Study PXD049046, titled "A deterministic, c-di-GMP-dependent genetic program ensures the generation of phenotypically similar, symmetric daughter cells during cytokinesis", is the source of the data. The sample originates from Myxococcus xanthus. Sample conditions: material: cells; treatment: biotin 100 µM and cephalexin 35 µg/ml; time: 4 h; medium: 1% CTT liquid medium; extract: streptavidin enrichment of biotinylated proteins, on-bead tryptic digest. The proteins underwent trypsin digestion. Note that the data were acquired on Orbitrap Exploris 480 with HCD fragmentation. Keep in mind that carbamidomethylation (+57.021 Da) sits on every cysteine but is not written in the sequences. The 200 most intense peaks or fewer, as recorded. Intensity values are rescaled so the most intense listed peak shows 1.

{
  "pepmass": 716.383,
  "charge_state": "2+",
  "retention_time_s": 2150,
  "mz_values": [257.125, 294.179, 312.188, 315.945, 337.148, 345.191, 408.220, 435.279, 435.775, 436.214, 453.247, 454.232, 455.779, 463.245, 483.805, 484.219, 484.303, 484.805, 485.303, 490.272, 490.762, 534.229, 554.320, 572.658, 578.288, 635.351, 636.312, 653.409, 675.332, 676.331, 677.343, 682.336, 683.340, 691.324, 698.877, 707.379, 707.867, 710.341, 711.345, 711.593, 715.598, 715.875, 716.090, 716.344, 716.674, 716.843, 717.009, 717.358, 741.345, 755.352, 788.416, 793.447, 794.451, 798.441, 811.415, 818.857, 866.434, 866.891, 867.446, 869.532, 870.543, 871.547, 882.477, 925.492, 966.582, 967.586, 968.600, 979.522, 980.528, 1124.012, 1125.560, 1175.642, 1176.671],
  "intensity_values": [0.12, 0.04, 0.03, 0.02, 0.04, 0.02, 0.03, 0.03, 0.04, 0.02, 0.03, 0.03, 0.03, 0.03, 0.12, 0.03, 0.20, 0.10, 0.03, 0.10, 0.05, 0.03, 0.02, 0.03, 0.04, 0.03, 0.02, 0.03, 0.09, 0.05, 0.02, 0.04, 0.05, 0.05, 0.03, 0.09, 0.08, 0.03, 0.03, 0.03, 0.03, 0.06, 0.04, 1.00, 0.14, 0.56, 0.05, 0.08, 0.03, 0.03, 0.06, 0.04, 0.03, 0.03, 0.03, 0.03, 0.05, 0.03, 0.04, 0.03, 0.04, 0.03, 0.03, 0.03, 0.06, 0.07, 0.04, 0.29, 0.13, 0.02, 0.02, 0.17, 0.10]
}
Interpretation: QGAPVPAALDAFFK (prob. 0.90)
Mods: none
Theoretical neutral mass: 1430.7558 Da
Share of listed intensity explained: 23%
Protein match: non-specific serine/threonine protein kinase (HNV28_23460, A0A7Y4IL39)
Organism: Myxococcus xanthus
Identified fragments:
* 294.179 = y(2) +FK
* 882.477 = y(8)
* 979.522 = y(9) +P
* 490.272 = y(9)^2
* 1175.642 = y(11) +PV
* 257.125 = b(3) +QGA
* 453.247 = b(5) +PV
* 337.148 = b(4)-17
* 436.214 = b(5)-17
* 788.416 = b(9)-17
* 707.379 = p-18^2
* 707.867 = p-17^2
* 980.528 = y(9)+i